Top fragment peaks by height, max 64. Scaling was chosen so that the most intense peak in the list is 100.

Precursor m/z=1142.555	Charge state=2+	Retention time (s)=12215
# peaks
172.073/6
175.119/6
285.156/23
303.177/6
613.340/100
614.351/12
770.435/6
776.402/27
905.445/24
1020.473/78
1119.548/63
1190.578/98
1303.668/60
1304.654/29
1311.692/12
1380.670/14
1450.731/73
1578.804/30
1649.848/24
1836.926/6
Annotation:
* 172.07 = b2
* 175.12 = y1
* 285.16 = b3
* 303.18 = y2
* 613.34 = y5
* 776.40 = y6
* 905.45 = y7
* 1020.47 = y8
* 1119.55 = y9
* 1190.58 = y10
* 1303.67 = y11
* 1450.73 = y12
* 1578.80 = y13
* 1649.85 = y14
Peptide call: GNLYDAAQFLAVDEYPNVQR isolated at M+1, probability 0.90
Elemental formula: C102H151N27O33 | Intensity explained: 89% | Bond coverage: 14 of 19 | Measured neutral mass: 2283.095 Da (M+1 peak)

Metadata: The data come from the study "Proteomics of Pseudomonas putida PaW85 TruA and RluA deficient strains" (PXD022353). The sample comes from Pseudomonas putida KT2440. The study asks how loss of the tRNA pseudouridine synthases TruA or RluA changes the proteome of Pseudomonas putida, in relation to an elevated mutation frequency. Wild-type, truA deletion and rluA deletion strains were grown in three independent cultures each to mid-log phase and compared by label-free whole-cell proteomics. Sample conditions: strain: PaW85 (KT2440 isogenic); material: whole cells; genotype: wild type; medium: M9 glucose + casamino acids; time: mid-log phase. The sample was digested using trypsin. For these measurements the instrument was LTQ Orbitrap XL.